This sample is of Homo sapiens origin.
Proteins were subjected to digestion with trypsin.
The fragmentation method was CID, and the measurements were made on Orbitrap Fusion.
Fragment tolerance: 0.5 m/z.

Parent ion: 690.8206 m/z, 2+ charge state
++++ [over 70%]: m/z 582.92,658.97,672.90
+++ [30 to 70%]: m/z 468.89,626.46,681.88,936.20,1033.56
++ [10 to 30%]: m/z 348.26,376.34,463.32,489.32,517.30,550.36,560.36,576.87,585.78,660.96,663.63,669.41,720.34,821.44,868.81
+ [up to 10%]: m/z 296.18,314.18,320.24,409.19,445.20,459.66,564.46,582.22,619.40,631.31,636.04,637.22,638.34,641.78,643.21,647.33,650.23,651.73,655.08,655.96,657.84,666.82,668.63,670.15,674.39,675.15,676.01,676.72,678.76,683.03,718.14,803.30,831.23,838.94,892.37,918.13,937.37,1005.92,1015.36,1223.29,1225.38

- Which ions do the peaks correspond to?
  376.34,y1
463.32,y2
564.46,y3
936.20,y6
468.89,y6++
582.92,y8++
626.46,y9++
314.18,b3
445.20,b4
821.44,y5-H2O
296.18,b3-H2O
681.88,prec-H2O++
937.37,y6 M+1

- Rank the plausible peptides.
    (ac)-SSPMPDC(cam)TSK(tmt), 0.98

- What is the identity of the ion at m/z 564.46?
  The peak at m/z 564.46 is assigned to y3, which represents the last 3 residues (TSK), charge 1+.

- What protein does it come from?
  Inhibitor of Bruton tyrosine kinase (IBTK, Q9P2D0), residues 2 to 11.